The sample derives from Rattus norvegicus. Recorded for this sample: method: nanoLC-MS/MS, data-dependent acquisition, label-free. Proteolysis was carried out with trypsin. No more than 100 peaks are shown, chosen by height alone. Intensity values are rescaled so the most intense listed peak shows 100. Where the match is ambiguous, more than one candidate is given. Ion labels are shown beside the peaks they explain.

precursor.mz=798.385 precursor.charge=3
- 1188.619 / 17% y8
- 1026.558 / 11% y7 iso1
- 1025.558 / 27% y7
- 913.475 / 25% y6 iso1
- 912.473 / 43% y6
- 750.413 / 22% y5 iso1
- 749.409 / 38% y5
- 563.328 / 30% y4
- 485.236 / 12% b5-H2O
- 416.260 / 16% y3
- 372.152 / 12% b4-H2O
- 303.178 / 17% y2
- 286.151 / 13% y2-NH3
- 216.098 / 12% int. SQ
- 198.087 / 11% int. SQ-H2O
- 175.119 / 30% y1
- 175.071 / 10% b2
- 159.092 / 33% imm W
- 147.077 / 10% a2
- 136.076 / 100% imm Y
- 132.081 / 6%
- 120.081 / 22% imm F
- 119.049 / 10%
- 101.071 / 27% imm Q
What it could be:
1) SSQSLLDSDGNTYLYWFLQR: very likely, 90%
Modifications: none; Chemical formula: C108H157N27O35; Share of listed intensity explained: 97%; Cleavages seen: 9 of 19; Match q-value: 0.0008; Taxon: Rattus norvegicus; Order taken from the database: Q3-T12